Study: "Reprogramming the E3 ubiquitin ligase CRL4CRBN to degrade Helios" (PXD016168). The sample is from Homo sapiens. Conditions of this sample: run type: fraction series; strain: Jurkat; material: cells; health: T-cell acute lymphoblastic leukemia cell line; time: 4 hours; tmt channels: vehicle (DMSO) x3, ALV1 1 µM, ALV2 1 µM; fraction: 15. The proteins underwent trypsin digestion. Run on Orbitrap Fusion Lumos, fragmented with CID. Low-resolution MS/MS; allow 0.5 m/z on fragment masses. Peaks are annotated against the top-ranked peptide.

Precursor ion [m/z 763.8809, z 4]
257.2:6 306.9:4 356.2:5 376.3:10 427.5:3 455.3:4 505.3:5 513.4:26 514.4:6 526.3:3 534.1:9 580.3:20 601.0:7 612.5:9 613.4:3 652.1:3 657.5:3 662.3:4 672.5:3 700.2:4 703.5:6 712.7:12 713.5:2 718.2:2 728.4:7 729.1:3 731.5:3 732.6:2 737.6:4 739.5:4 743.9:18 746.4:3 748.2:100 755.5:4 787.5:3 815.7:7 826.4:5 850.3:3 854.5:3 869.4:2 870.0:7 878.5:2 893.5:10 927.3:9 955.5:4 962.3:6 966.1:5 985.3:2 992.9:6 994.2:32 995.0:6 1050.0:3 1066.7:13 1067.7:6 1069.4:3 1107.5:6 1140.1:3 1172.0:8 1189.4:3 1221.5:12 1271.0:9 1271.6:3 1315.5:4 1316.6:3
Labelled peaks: 376.3 [y1+ +K(tmt)]; 513.4 [y2+ +H]; 612.5 [y3+ +V]; 1066.7 [y7+]; 534.1 [y7++]; 712.7 [y8++ +K(tmt)]; 580.3 [y11+++ +SNL]; 927.3 [y12++ +D]; 505.3 [b2+ +(tmt)-C(cam)D]; 854.5 [b5+ +M(ox)DS]; 955.5 [b6+ +T]; 1069.4 [b7+ +N]; 1315.5 [b9+ +MD]; 994.2 [b13++]; 1221.5 [b17++]; 1271.0 [b18++ +V]; 893.5 [b19+++ +H]; 514.4 [y2+ M+1]; 613.4 [y3+ M+1]; 1067.7 [y7+ M+1]; 1316.6 [b9+ M+1]
Ranking:
  (tmt)-C(cam)DM(ox)DSTNMDSNLK(tmt)PEEVVHK(tmt) - very strong, 98%
Modified residues: a TMT 6/10/11-plex tag on the N-terminus, carbamidomethylation on C1, oxidation on M3, a TMT 6/10/11-plex tag on K13 and a TMT 6/10/11-plex tag on K20 | Chemical formula: C118[13C]12H213N30[15N]3O44S3 | Error: +0.8 ppm | Intensity explained: 42% | Bonds covered: 11 of 19 | Organism: Homo sapiens | Measured neutral mass: 3051.494 Da